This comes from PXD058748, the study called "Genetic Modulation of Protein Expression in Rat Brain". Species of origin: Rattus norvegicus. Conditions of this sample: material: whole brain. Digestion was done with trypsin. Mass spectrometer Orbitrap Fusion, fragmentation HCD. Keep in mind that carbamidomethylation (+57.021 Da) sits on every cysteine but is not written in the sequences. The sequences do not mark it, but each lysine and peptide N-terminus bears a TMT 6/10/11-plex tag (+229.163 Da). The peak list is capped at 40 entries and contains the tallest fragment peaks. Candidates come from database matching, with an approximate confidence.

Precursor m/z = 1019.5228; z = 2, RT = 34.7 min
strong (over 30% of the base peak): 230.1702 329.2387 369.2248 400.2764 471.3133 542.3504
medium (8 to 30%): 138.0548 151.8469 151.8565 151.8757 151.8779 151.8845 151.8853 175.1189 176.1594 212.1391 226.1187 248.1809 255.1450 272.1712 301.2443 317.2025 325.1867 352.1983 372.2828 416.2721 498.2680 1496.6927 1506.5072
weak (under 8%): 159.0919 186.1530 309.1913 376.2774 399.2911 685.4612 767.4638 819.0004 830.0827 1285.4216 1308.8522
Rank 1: VAAAPQVWAGCAEEPPR, 0.99
Modified residues: only the fixed ones
Molecular formula: C87[13C]4H141N24[15N]O26S
Precursor mass error: +0.3 ppm
Matched intensity: 68%
Bond coverage: 9 of 16
From protein: Drebrin (Dbn1, Q07266)
Order not fixed by the main ion series: P5-Q6, V7-E13
Peak identities: 175.1189 y1; 272.1712 y2; 369.2248 y3; 498.2680 y4; 1496.6927 y13; 329.2387 b1; 400.2764 b2; 471.3133 b3; 542.3504 b4; 767.4638 b6; 255.1450 y2-NH3; 352.1983 y3-NH3; 301.2443 a1; 372.2828 a2; 226.1187 internal PQ; 325.1867 internal PQV; 159.0919 immonium W; 230.1702 intact tag